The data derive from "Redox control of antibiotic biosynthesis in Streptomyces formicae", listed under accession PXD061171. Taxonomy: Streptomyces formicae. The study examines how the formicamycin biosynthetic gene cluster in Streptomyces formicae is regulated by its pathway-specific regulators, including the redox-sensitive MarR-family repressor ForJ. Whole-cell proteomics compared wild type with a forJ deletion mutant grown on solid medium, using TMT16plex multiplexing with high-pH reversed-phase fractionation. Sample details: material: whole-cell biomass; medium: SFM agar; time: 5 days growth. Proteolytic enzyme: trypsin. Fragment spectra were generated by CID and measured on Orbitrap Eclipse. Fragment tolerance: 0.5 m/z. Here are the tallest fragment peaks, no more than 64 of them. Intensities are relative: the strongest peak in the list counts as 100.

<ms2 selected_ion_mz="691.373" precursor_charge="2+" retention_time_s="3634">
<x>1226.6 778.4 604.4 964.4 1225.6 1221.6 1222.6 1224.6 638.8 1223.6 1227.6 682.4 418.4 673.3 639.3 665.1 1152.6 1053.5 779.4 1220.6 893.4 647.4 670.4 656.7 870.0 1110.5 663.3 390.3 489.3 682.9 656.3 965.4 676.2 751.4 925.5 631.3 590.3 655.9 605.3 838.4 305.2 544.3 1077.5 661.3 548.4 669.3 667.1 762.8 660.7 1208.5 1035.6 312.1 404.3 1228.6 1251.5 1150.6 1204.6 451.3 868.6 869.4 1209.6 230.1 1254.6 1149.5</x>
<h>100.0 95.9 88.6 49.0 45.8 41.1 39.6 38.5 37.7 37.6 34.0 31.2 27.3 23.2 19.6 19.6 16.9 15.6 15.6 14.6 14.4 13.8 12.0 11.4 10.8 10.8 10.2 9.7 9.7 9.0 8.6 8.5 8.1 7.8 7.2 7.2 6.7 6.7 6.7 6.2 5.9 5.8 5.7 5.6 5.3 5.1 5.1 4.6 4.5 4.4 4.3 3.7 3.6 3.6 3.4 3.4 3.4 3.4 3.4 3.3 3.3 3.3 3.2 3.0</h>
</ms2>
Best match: (+304.21)-LADFSSQGPR (0.99)
Mods: a TMTpro tag on the N-terminus
Molecular formula: C54[13C]7H97N15[15N]2O19
Monoisotopic mass: 1380.7322 Da
Cleavages seen: 8 of 9
Observed mass: 1380.731 Da
Order taken from the database: P9-R10
Fragment assignments:
ion	m/z
y3-17	312.1
a1	390.3
b1	418.4
b2	489.3
y5	544.3
b3	604.4
b3 13C	605.3
y6	631.3
p-18(2+)	682.4
b4	751.4
y7	778.4
y7 13C	779.4
b5	838.4
y8	893.4
b6	925.5
y9	964.4
y9 13C	965.4
b7-18	1035.6
b7	1053.5
b8	1110.5